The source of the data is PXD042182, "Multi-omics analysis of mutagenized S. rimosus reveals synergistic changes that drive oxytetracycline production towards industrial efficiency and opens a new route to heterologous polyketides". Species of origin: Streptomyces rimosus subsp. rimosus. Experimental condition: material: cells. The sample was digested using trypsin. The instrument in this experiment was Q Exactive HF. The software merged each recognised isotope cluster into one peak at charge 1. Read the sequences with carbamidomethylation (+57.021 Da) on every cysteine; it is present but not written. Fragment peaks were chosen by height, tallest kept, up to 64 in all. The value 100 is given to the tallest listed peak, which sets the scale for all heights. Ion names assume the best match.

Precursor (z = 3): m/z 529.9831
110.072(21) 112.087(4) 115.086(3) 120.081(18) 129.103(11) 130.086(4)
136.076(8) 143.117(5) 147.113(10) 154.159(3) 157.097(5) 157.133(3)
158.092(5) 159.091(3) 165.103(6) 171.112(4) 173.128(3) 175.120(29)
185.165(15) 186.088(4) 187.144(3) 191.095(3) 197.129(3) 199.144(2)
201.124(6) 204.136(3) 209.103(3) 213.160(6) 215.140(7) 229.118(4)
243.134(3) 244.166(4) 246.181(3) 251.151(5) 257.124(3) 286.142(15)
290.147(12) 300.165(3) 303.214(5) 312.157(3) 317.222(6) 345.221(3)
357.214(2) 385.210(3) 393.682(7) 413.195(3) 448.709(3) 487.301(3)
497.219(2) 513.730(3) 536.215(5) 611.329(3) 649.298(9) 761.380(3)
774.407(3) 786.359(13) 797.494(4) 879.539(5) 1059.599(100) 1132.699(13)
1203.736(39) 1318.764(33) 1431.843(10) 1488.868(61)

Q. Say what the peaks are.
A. {"y(1)": 175.12, "y(8)": 879.54, "y(10)": 1132.70, "y(11)": 1203.74, "y(12)": 1318.76, "y(13)": 1431.84, "y(14)": 1488.87, "b(2)": 157.10, "b(4)": 385.21, "y(1)-NH3": 158.09, "a(2)": 129.10, "a(4)": 357.21, "internal-GLD": 286.14, "imm. R-NH3": 112.09}

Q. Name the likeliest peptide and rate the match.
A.
  VGLDAPRPLLAVNPR (high)